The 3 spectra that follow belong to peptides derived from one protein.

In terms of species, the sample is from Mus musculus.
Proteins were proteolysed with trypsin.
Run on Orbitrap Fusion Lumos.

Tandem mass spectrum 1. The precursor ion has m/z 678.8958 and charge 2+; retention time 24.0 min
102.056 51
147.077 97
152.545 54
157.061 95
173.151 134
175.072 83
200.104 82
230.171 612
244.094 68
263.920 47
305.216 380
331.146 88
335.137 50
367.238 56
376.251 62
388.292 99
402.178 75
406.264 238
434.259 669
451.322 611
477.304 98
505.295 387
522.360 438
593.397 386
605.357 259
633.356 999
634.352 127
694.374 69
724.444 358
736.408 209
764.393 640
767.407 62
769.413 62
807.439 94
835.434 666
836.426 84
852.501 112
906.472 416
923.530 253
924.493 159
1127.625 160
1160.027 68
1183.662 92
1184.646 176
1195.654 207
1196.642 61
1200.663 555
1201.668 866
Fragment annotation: E immonium at 102.056, int AQ at 200.104, cleaved tag at 305.216, int AQM at 331.146, a1 at 406.264, b1 at 434.259, y1 at 451.322, a2 at 477.304, b2 at 505.295, y2 at 522.360, y3 at 593.397, a3 at 605.357, b3 at 633.356, y4 at 724.444, b4 at 764.393, a5 at 807.439, b5 at 835.434, y5 at 852.501, b6 at 906.472, y6 at 923.530
Candidate: (tmtpro)-EAQMAAK(tmtpro)
Probability: 0.99

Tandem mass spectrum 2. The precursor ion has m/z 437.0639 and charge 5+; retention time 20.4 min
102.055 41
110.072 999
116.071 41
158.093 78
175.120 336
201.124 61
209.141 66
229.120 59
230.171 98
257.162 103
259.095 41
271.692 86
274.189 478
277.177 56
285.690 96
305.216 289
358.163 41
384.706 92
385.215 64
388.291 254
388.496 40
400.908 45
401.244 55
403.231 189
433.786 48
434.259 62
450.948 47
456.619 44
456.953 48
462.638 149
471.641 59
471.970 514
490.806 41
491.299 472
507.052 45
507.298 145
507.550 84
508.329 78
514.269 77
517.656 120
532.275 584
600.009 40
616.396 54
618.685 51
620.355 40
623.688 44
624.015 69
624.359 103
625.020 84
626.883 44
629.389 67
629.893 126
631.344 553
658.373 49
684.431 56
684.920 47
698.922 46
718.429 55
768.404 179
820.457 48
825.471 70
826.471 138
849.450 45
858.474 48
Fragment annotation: E immonium at 102.055, H immonium at 110.072, y1-17 at 158.093, y1 at 175.120, int VE-28 at 201.124, int VE at 229.120, y2-17 at 257.162, int EE at 259.095, y2 at 274.189, cleaved tag at 305.216, int VEE at 358.163, y6(2+) at 384.706, y7(3+) at 400.908, y7(3+) M+1 at 401.244, y3 at 403.231, b2(2+) at 433.786, b1 at 434.259, b4(3+) at 471.970, b3(2+) at 491.299, y4-18 at 514.269, b5(3+) at 517.656, y4 at 532.275, y5 at 631.344, y8(2+) at 658.373, y6 at 768.404
Candidate: (tmtpro)-EK(tmtpro)DK(tmtpro)HVEEVR
Probability: 0.99

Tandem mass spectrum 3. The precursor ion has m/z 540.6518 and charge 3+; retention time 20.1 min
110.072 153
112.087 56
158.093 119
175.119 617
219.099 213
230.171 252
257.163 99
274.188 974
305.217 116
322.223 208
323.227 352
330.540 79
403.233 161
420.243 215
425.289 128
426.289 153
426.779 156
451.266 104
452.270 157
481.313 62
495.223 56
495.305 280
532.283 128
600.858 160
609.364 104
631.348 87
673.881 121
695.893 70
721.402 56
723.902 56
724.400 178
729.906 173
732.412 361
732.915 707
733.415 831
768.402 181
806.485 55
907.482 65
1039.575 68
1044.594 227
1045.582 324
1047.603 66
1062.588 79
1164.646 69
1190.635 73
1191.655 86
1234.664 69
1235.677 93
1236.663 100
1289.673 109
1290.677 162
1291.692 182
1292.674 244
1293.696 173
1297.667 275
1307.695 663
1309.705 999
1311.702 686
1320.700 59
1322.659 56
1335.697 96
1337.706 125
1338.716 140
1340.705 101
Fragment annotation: H immonium at 110.072, R-17 immonium at 112.087, y1-17 at 158.093, y1 at 175.119, y2-17 at 257.163, y2 at 274.188, cleaved tag at 305.217, y3 at 403.233, b1 at 420.243, b2(2+) at 426.779, int HVEE at 495.223, b3(2+) at 495.305, y4 at 532.283, y7(2+) at 600.858, b5(2+) at 609.364, y5 at 631.348, b6(2+) at 673.881, y6 at 768.402
Candidate: (tmtpro)-DK(tmtpro)HVEEVR
Probability: 0.99

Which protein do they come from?
Stathmin (Stmn1, P54227).

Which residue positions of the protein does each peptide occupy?
EAQMAAK (113-119), EKDKHVEEVR (125-134), DKHVEEVR (127-134).

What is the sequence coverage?
17/149 residues (11%).